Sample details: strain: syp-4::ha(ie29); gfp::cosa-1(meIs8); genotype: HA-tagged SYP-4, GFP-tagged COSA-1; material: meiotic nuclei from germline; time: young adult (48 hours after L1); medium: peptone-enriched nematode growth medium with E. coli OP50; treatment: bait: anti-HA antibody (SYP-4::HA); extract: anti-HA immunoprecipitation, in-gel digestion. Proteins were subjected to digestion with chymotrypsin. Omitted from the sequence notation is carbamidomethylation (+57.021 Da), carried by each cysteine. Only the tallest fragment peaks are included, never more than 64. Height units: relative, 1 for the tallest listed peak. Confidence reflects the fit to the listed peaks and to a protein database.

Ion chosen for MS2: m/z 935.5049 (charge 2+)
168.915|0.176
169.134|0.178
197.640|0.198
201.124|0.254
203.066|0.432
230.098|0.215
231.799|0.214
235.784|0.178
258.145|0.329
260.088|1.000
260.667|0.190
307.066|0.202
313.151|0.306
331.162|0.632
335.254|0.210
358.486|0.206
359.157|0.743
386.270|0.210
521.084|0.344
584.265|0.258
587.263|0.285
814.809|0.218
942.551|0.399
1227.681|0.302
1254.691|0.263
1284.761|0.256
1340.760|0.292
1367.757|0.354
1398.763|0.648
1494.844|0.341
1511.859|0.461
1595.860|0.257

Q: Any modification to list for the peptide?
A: Negative.

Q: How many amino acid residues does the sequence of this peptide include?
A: The peptide has 17 residues.

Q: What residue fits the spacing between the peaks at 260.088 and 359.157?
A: Gap: 99.069 | Match: valine (V) | Residue mass: 99.068

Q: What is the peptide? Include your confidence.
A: SDGVIDLIDRGIINNQK, probability 99%

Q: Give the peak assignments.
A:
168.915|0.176 [unknown]
169.134|0.178 [unknown]
197.640|0.198 [unknown]
201.124|0.254 [unknown]
203.066|0.432 [b2]
230.098|0.215 [unknown]
231.799|0.214 [unknown]
235.784|0.178 [unknown]
258.145|0.329 [y2-NH3]
260.088|1.000 [b3]
260.667|0.190 [unknown]
307.066|0.202 [unknown]
313.151|0.306 [unknown]
331.162|0.632 [a4]
335.254|0.210 [unknown]
358.486|0.206 [unknown]
359.157|0.743 [b4]
386.270|0.210 [unknown]
521.084|0.344 [unknown]
584.265|0.258 [unknown]
587.263|0.285 [b6]
814.809|0.218 [unknown]
942.551|0.399 [y8]
1227.681|0.302 [unknown]
1254.691|0.263 [unknown]
1284.761|0.256 [unknown]
1340.760|0.292 [unknown]
1367.757|0.354 [b13]
1398.763|0.648 [y12]
1494.844|0.341 [y13-NH3]
1511.859|0.461 [y13]
1595.860|0.257 [b15]

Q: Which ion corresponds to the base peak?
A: m/z 260.088 corresponds to b3, i.e. the first 3 residues (SDG), charge 1+.

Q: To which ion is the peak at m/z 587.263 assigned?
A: The ion at m/z 587.263 is b6, corresponding to the first 6 residues (SDGVID), charge 1+.

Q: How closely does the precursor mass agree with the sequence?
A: -0.2 ppm, based on a calculated m/z of 935.5051.